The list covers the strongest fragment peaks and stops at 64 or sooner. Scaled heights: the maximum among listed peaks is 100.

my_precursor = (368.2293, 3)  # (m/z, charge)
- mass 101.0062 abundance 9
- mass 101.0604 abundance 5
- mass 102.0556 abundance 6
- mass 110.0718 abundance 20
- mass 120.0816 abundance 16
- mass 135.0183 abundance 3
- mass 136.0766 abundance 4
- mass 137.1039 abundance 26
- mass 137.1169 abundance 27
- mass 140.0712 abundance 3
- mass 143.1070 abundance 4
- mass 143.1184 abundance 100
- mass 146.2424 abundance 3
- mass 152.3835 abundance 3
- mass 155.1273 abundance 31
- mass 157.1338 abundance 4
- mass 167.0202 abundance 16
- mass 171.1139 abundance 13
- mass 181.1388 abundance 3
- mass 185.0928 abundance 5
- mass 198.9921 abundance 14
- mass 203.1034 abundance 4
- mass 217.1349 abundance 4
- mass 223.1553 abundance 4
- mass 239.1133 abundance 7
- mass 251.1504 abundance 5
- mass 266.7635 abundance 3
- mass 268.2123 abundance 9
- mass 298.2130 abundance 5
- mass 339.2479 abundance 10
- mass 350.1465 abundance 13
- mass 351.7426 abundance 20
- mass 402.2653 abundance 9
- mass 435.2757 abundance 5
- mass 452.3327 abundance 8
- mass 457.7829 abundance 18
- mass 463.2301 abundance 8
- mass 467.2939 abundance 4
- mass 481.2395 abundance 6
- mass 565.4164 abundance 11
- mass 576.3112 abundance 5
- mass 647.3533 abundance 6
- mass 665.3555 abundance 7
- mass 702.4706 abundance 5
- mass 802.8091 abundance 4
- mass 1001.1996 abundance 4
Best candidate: GLETHLIALK[Label:13C(6)15N(2)] - confident, 99%
PTMs: a heavy SILAC label on K10 | Elemental formula: C44[13C]6H87N11[15N]2O14 | Matched intensity: 63% | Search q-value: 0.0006 | Protein match: N-alpha-acetyltransferase 25, NatB auxiliary subunit (NAA25, Q14CX7) | Observed mass: 1101.666 Da
Fragment matches:
- Imm-E, 102.06
- Imm-H, 110.07
- y1-18, 137.12
- a2, 143.12
- y1, 155.13
- b2, 171.11
- internal HL-28, 223.16
- internal TH, 239.11
- internal HL, 251.15
- y2, 268.21
- internal LIA, 298.21
- y3, 339.25
- y6^2, 351.74
- y7^2, 402.27
- y4, 452.33
- y8-18^2, 457.78
- internal LETH, 481.24
- y5, 565.42
- y6, 702.47

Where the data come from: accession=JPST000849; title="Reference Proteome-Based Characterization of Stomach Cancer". Origin (species): Homo sapiens. Conditions of this sample: strain: SNU-16; material: cells; health: stomach cancer; fraction: fraction 6. The protease here was trypsin. MS2 spectra: HCD, acquired on Q Exactive.